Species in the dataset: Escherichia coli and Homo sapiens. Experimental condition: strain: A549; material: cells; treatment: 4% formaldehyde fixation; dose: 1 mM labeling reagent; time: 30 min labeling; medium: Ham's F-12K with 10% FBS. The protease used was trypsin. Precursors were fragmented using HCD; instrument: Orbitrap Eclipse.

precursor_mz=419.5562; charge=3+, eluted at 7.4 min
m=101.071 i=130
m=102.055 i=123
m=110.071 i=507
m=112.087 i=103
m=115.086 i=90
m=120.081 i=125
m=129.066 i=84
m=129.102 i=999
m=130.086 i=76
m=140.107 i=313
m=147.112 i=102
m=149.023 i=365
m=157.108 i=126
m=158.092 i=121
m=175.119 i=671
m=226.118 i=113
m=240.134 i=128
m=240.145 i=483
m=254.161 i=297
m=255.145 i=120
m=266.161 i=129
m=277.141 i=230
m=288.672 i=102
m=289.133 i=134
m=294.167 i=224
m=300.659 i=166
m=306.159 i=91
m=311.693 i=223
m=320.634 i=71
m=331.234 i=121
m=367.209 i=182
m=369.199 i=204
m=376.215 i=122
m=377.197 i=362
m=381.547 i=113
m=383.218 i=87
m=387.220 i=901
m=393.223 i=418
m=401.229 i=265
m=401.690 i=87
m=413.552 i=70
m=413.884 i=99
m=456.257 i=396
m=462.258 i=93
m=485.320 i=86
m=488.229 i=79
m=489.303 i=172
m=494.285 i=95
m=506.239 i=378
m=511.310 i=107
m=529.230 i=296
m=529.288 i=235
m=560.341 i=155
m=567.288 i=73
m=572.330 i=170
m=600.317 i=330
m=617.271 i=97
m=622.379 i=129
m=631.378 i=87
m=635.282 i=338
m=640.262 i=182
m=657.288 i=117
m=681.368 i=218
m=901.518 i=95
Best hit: HRISKEEAMR, 99%
Monoisotopic mass: 1255.6455 Da; Bonds covered: 7 of 9; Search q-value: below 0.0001; Protein match: Large ribosomal subunit protein uL5 (RPL11, P62913); Location: 155-164; Species: Homo sapiens; Residues the ladder does not order: H1-R2, I3-S4
Identified fragments:
175.119,y1+
110.071,imm. H
506.239,y4+
377.197,y3+
635.282,y5+
277.141,b2-NH3+
294.167,b2+
311.693,b5++
367.209,b6-H2O++
289.133,y2-NH3+
622.379,b5+
157.108,y1-H2O+
102.055,imm. E
376.215,b6++
158.092,y1-NH3+
112.087,imm. R-NH3
413.884,p-NH3+++
617.271,y5-H2O+
494.285,b4+
306.159,y2+
485.320,internal RISK
488.229,y4-H2O+
413.552,p-H2O+++
Probable second peptide in the scan: RPFQAQC[Carbamidomethyl]GHR, 3+, precursor 419.54. Ions: b2+ 254.161, y3+ 369.199, b3+ 401.229, y4+ 529.230, b4+ 529.288, y5+ 657.288